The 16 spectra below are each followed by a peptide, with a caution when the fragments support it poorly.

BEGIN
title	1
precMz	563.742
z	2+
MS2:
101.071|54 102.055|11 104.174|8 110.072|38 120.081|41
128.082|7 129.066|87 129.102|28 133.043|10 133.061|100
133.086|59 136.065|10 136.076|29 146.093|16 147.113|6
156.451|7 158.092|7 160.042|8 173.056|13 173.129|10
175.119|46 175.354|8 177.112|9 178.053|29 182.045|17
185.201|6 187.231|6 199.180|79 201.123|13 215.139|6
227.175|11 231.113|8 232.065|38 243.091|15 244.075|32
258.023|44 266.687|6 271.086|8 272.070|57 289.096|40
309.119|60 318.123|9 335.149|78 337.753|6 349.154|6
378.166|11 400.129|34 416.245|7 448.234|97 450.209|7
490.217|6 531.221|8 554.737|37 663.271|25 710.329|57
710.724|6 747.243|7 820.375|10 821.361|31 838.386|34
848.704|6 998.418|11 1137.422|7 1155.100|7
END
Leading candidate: QC[Carbamidomethyl]QFDIC[Carbamidomethyl]R, probability 0.99
Bonds covered: 6 of 7 | Protein: C3H1-type domain-containing protein (Zc3h7a, Q3UBH9) | Position in protein: 628-635
Annotated peaks:
a1: 101.071
imm F: 120.081
imm C(cam): 133.043
y1-NH3: 158.092
y1: 175.119
b2-H2O: 271.086
b2-NH3: 272.070
b2: 289.096
y2-NH3: 318.123
y2: 335.149
b3-NH3: 400.129
y3: 448.234
prec-H2O++: 554.737
y5: 710.329
y6-H2O: 820.375
y6-NH3: 821.361
y6: 838.386
y7: 998.418

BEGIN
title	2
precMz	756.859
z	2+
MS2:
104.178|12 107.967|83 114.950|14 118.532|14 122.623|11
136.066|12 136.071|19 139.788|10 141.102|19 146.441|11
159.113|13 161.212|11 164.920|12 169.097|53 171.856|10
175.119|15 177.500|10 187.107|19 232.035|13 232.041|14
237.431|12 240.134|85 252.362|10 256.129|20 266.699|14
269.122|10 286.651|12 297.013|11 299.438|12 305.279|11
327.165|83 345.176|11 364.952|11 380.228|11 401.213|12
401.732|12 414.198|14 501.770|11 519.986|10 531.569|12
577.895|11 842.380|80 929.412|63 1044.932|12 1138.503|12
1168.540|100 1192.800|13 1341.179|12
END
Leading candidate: VSASPAASPSPC[Carbamidomethyl]PER, probability 0.90
Bonds covered: 6 of 14 | Protein: Centriole and centriolar satellite protein OFD1 (Ofd1, Q80Z25) | Position in protein: 772-786
Annotated peaks:
a2: 159.113
b2-H2O: 169.097
y1: 175.119
b2: 187.107
b3-H2O: 240.134
int. ASP: 256.129
b4-H2O: 327.165
b4: 345.176
y3: 401.213
y7: 842.380
y8: 929.412
y11: 1168.540

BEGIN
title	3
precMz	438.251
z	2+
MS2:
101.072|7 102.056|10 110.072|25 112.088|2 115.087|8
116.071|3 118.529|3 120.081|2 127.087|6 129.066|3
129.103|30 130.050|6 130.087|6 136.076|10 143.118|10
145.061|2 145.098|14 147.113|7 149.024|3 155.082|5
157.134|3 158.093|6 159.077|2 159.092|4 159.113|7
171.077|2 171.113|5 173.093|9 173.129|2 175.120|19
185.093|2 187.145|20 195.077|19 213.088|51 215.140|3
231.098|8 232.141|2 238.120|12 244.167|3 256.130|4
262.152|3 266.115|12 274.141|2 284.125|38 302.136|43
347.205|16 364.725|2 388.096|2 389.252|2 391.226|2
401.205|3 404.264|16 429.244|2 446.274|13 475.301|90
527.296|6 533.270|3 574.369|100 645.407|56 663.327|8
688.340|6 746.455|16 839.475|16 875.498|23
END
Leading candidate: [Acetyl]-STAVATRK, probability 0.99
Bonds covered: 6 of 7 | Protein: U3 small nucleolar RNA-interacting protein 2 (Rrp9, Q91WM3) | Position in protein: 2-9
Annotated peaks:
a1: 102.056
imm R-NH3: 112.088
y1-H2O: 129.103
b1: 130.050
y1-NH3: 130.087
int. AV-CO: 143.118
int. TA-CO: 145.098
y1: 147.113
int. TA-H2O: 155.082
int. AV: 171.113
int. TA: 173.093
b2-H2O: 213.088
b2: 231.098
a3: 274.141
b3-H2O: 284.125
b3: 302.136
y7-H2O++: 364.725
b4: 401.205
y3: 404.264
prec-H2O++: 429.244
y4: 475.301
y5: 574.369
y6: 645.407
y7: 746.455
prec: 875.498

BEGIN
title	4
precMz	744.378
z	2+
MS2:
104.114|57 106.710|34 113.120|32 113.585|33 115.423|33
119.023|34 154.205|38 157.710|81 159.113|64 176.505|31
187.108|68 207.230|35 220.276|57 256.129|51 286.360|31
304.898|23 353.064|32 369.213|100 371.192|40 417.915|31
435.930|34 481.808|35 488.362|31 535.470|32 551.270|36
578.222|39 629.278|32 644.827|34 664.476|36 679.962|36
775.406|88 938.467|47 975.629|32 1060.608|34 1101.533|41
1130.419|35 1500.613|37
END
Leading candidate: SVSLYYTGEKGQR, probability 0.90
Bonds covered: 4 of 12 | Protein: Nucleolin (Ncl, P09405) | Position in protein: 460-472
Annotated peaks:
a2: 159.113
b2: 187.108
b3-H2O: 256.129
b4-H2O: 369.213
y9++: 551.270
y7: 775.406
y8: 938.467
y9: 1101.533

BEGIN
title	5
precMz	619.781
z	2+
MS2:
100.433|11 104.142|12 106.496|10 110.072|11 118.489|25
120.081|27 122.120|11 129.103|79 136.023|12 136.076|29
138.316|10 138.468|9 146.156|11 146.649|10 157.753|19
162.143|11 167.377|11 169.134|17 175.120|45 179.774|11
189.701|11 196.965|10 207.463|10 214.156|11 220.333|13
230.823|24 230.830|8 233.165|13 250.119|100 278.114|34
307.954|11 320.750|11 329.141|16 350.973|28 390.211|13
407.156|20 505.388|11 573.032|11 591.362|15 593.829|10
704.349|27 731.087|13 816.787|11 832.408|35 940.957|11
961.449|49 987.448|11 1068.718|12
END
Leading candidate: NYEQWQSQR, probability 0.99
Bonds covered: 5 of 8 | Protein: NEDD4-like E3 ubiquitin-protein ligase WWP2 (Wwp2, Q9DBH0) | Position in protein: 368-376
Annotated peaks:
imm Y: 136.076
y1: 175.120
a2: 250.119
b2: 278.114
y3: 390.211
b3: 407.156
y5: 704.349
y6: 832.408
y7: 961.449

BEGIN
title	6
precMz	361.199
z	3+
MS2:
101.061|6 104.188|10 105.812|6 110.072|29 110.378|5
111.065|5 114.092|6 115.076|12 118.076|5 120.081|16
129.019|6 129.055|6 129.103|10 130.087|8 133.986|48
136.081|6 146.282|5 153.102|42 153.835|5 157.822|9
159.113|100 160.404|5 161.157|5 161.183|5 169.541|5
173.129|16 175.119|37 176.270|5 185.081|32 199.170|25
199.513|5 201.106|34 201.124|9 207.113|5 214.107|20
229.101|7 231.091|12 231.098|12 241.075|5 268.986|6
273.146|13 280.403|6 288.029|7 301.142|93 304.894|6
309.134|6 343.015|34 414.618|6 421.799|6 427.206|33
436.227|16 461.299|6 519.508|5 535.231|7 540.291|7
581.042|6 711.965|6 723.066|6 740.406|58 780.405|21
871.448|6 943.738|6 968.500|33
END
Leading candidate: LPMSLLHDR, probability 0.99
Bonds covered: 6 of 8 | Protein: Nucleolar GTP-binding protein 2 (Gnl2, Q99LH1) | Position in protein: 116-124
Annotated peaks:
imm H: 110.072
y1: 175.119
y3++: 214.107
y3: 427.206
y7++: 436.227
y4: 540.291
y6: 740.406
y7: 871.448
y8: 968.500

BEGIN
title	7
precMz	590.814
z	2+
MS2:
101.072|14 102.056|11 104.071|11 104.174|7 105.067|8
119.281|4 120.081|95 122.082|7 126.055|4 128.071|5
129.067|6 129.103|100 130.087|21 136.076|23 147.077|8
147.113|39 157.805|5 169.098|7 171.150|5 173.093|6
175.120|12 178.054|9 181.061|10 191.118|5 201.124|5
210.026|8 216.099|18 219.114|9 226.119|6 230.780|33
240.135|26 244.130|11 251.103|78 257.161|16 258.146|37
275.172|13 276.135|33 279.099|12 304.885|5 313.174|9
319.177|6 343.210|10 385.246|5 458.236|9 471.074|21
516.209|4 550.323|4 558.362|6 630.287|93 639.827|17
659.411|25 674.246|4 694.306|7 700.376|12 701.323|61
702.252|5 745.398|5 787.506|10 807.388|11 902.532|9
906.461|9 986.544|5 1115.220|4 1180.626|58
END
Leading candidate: DYDKTALVQK, probability 0.99
Bonds covered: 8 of 9 | Protein: ATPase family AAA domain-containing protein 2 (Atad2, Q8CDM1) | Position in protein: 1018-1027
Annotated peaks:
imm Q: 101.072
y1-H2O: 129.103
y1-NH3: 130.087
imm Y: 136.076
y1: 147.113
a2: 251.103
y2-H2O: 257.161
y2-NH3: 258.146
y2: 275.172
b2: 279.099
int. TALV: 385.246
y5: 558.362
y6: 659.411
b6: 694.306
y7: 787.506
b7: 807.388
y8: 902.532
b8: 906.461
prec: 1180.626

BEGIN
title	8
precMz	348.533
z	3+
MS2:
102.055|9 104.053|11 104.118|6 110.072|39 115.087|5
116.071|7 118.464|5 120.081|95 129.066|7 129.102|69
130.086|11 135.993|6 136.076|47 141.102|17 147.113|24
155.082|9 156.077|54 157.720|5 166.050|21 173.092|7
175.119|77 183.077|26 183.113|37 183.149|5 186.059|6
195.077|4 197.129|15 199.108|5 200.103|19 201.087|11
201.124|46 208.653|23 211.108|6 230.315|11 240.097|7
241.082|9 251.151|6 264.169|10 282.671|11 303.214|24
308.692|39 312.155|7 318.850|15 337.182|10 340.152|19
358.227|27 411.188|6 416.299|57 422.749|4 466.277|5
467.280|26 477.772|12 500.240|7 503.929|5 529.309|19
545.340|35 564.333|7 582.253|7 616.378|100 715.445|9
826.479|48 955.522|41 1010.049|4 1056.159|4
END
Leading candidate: AQEVAELKR, probability 0.99
Bonds covered: 7 of 8 | Protein: pre-rRNA 2'-O-ribose RNA methyltransferase FTSJ3 (Ftsj3, Q9DBE9) | Position in protein: 375-383
Annotated peaks:
imm E: 102.055
int. AE-CO: 173.092
y1: 175.119
b2-NH3: 183.077
b2: 200.103
int. AE: 201.087
y3++: 208.653
y4-H2O++: 264.169
y2: 303.214
y5++: 308.692
y6++: 358.227
b4-NH3: 411.188
y3: 416.299
y7++: 422.749
y8-H2O++: 477.772
y4: 545.340
y5: 616.378
y6: 715.445
y7-H2O: 826.479
y8-NH3: 955.522

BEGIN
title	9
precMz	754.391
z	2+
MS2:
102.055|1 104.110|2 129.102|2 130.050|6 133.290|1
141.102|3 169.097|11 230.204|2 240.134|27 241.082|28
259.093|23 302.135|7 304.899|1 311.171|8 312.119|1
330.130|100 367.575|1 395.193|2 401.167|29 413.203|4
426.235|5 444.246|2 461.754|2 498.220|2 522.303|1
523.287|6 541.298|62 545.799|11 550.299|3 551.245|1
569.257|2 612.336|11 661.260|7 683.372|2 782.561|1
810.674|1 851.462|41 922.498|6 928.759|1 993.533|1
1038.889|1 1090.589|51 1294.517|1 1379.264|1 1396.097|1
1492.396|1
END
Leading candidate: EEALNKVQTSNFK, probability 0.60; something unlisted, probability 0.40
Annotated peaks:
a1: 102.055
y1-H2O: 129.102
b2-H2O: 241.082
b2: 259.093
a3: 302.135
b3-H2O: 312.119
b3: 330.130

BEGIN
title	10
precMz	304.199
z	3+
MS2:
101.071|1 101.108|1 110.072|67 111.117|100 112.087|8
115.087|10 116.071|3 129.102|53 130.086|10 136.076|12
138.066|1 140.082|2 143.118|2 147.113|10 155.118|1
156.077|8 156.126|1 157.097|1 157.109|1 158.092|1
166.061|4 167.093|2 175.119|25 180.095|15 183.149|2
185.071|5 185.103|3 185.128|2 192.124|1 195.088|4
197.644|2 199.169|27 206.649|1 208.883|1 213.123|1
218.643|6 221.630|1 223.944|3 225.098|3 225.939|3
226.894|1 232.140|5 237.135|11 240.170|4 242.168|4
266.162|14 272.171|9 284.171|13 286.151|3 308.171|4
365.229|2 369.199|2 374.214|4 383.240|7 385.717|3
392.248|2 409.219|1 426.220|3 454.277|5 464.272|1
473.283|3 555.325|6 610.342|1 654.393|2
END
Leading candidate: KKVTAVHK, probability 0.99
Bonds covered: 6 of 7 | Protein: Isocitrate dehydrogenase [NAD] subunit gamma 1, mitochondrial (Idh3g, P70404) | Position in protein: 214-221
Annotated peaks:
a1: 101.108
imm H: 110.072
b2++: 129.102
y1-NH3: 130.086
y1: 147.113
y3++: 192.124
b2-NH3: 240.170
y2-H2O: 266.162
y2: 284.171
int. AVH: 308.171
y3-H2O: 365.229
y3: 383.240
int. TAVH: 409.219
y4: 454.277
y5: 555.325
y6: 654.393

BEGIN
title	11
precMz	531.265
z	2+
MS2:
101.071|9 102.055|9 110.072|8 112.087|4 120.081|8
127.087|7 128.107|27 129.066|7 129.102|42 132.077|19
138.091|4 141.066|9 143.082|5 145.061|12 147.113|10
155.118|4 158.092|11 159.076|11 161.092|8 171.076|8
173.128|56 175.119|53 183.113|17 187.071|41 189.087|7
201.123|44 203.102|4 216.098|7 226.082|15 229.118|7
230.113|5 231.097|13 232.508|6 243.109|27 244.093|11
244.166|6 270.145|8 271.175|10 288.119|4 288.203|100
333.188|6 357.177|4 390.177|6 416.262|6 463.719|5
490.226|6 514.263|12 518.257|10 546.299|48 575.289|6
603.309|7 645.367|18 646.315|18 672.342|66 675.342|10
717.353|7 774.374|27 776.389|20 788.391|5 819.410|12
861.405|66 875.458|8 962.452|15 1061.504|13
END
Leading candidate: VTSGAQDDLR, probability 0.99
Bonds covered: 8 of 9 | Protein: Mitochondrial inner membrane m-AAA protease component paraplegin (Spg7, Q3ULF4) | Position in protein: 643-652
Annotated peaks:
imm Q: 101.071
imm R-NH3: 112.087
int. GA: 129.066
int. SG: 145.061
y1-NH3: 158.092
int. TS-CO: 161.092
int. TS-H2O: 171.076
a2: 173.128
y1: 175.119
b2-H2O: 183.113
int. TS: 189.087
b2: 201.123
int. SGA: 216.098
int. DL: 229.118
int. QD: 244.093
b3-H2O: 270.145
y2-NH3: 271.175
y2: 288.203
y4: 518.257
y5: 646.315
y6: 717.353
y7: 774.374
y8: 861.405
y9: 962.452

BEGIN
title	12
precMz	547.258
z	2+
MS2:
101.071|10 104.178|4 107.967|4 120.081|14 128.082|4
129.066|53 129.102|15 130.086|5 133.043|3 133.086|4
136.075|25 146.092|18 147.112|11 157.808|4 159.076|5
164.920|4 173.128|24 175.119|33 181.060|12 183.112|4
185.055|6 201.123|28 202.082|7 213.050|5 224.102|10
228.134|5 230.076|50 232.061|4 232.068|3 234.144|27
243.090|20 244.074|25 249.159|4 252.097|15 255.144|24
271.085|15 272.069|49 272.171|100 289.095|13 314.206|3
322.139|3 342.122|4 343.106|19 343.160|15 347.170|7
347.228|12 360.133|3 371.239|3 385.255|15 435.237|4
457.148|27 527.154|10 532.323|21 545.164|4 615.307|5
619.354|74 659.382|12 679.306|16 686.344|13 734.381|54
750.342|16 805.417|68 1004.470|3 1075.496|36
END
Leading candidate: QC[Carbamidomethyl]ADSFIPR, probability 0.99
Bonds covered: 7 of 8
Annotated peaks:
a1: 101.071
imm F: 120.081
imm C(cam): 133.043
y1: 175.119
y2-NH3: 255.144
b2-H2O: 271.085
b2-NH3: 272.069
y2: 272.171
b2: 289.095
b3-H2O: 342.122
b3-NH3: 343.106
b3: 360.133
y3: 385.255
b4-H2O: 457.148
y4: 532.323
b5-NH3: 545.164
y5: 619.354
y6: 734.381
y7: 805.417

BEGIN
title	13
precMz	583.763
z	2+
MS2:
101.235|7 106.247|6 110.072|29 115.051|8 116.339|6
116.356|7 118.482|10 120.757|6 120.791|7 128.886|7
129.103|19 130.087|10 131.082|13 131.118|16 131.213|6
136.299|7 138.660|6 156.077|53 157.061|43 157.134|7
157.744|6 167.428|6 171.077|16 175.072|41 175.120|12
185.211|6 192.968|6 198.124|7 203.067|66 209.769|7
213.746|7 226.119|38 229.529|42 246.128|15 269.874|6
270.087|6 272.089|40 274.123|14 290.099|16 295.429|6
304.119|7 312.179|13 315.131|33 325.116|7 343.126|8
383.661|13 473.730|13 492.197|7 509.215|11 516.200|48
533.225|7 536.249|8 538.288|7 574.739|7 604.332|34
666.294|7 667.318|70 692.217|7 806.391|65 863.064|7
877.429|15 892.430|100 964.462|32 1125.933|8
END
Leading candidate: SDSASDSQEIK, probability 0.90
Bonds covered: 4 of 10 | Protein: Glycylpeptide N-tetradecanoyltransferase 2 (Nmt2, O70311) | Position in protein: 66-76
Annotated peaks:
y1-H2O: 129.103
y1-NH3: 130.087
a2: 175.072
b2: 203.067
b3-H2O: 272.089
b3: 290.099
b4-H2O: 343.126
y9-H2O++: 473.730
y5: 604.332
y7: 806.391
y8: 877.429
y9: 964.462

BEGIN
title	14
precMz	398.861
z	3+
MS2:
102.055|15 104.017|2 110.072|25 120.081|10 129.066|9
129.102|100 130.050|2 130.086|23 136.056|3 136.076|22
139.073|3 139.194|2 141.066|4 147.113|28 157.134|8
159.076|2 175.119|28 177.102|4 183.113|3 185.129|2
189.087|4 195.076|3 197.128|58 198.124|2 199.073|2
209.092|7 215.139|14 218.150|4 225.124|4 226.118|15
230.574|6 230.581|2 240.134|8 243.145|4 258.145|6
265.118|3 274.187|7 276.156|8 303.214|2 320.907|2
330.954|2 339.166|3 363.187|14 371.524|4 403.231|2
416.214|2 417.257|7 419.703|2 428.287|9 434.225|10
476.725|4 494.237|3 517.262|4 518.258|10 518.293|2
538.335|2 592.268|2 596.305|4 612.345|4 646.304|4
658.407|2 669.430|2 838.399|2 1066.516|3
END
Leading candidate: ELNKEM[Oxidation]ASEK, probability 0.99
Bonds covered: 6 of 9 | Protein: Ribosome-binding protein 1 (Rrbp1, Q99PL5) | Position in protein: 928-937
Annotated peaks:
a1: 102.055
y1-H2O: 129.102
y1-NH3: 130.086
y1: 147.113
a2: 215.139
b2-H2O: 225.124
y2-H2O: 258.145
y2: 276.156
b3-H2O: 339.166
y3: 363.187
y4-H2O: 416.214
y7++: 419.703
y4: 434.225
y8++: 476.725
y5-CH4SO: 517.262
b5-H2O: 596.305
y6-CH4SO: 646.304
y7: 838.399

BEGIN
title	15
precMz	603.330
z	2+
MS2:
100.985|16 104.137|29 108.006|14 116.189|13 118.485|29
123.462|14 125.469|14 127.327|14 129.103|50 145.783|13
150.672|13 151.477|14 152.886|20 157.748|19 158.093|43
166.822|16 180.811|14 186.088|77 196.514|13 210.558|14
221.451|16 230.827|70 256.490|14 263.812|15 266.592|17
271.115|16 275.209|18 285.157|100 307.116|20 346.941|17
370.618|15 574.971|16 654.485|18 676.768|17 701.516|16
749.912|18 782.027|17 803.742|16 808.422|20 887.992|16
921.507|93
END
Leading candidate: NAVLEADFAKK, probability 0.90
Bonds covered: 4 of 10 | Protein: Proteasome subunit beta type-7 (Psmb7, P70195) | Position in protein: 22-32
Annotated peaks:
y1-H2O: 129.103
a2: 158.093
b2: 186.088
y2: 275.209
b3: 285.157
y7: 808.422
y8: 921.507

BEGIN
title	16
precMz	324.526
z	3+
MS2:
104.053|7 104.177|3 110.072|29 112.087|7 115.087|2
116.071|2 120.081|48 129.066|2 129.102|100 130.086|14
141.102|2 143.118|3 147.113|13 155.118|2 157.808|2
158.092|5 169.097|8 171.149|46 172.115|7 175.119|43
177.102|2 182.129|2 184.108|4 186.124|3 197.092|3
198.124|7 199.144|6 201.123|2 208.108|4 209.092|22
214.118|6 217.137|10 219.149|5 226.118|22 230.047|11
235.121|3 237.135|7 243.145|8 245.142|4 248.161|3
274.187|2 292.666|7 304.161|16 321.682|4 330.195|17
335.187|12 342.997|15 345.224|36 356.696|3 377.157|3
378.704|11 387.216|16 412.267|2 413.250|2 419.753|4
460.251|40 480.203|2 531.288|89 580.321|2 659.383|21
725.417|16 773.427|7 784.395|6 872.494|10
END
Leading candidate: VVNKADAVR, probability 0.99
Bonds covered: 8 of 8 | Protein: Inter-alpha-trypsin inhibitor heavy chain H4 (ITIH4, Q3T052) | Position in protein: 58-66
Annotated peaks:
imm R-NH3: 112.087
y1-NH3: 158.092
a2: 171.149
y1: 175.119
int. VN-CO: 186.124
b2: 199.144
int. VN: 214.118
int. NK: 243.145
y2: 274.187
y6-NH3++: 321.682
y6++: 330.195
y3: 345.224
y7-NH3++: 378.704
y7++: 387.216
int. VNKA: 413.250
y4: 460.251
y5: 531.288
y6: 659.383
y7: 773.427
y8: 872.494

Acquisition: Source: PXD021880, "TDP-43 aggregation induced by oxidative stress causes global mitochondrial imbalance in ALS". The biological material was derived from Mus musculus. Cleaved with trypsin. Instrument | Q Exactive HF. These are deconvoluted peaks, so an ion of higher charge, the precursor included, can appear at its 1+ m/z.